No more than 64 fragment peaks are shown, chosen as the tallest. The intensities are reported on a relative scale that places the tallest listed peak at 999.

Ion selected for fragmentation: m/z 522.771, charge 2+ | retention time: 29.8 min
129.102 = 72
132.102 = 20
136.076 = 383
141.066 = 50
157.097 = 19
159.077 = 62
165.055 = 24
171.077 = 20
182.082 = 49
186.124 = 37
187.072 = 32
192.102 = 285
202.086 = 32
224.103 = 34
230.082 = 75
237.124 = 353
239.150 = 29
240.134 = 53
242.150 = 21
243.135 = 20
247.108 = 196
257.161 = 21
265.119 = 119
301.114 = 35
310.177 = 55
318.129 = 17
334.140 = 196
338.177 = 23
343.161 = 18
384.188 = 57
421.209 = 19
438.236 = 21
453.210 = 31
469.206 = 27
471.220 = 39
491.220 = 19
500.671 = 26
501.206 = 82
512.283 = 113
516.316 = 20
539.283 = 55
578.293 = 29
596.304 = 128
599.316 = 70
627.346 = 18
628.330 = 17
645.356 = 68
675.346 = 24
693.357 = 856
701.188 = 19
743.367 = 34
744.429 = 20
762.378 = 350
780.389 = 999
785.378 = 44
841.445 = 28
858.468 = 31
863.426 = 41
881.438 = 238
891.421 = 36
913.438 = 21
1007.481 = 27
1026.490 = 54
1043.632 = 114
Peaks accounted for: {"132.102": "y1", "516.316": "y4", "645.356": "y5", "744.429": "y6", "858.468": "y7", "187.072": "b2", "301.114": "b3", "785.378": "b7", "913.438": "b8", "242.150": "y2-H2O", "243.135": "y2-NH3", "627.346": "y5-H2O", "628.330": "y5-NH3", "841.445": "y7-NH3", "384.188": "b7-H2O++", "159.077": "a2"}
Suggested sequence: GENVEKQQL [90%]
Intensity explained: 8%
Bonds covered: 6 of 8
From protein: Nesprin-2 (SYNE2, Q8WXH0)
Order not fixed by the main ion series: G1-E2, K6-Q7
Apparently also in the isolation window: YTSPGTQKY, charge 2, m/z 522.75; its peaks: y1 182.082, b2 265.119, y2 310.177, y3 438.236, y4 539.283, y5 596.304, y6 693.357, y7 780.389, b8 863.426, y8 881.438

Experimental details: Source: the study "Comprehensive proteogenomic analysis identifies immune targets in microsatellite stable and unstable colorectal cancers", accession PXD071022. The sample originates from Homo sapiens. Experimental condition: material: primary tumor tissue (colon); clinical group: colorectal adenocarcinoma; extract: HLA class I peptides (W6/32 immunoprecipitation). No enzymatic digestion preceded the measurement of these peptides. For these measurements the instrument was Orbitrap Ascend.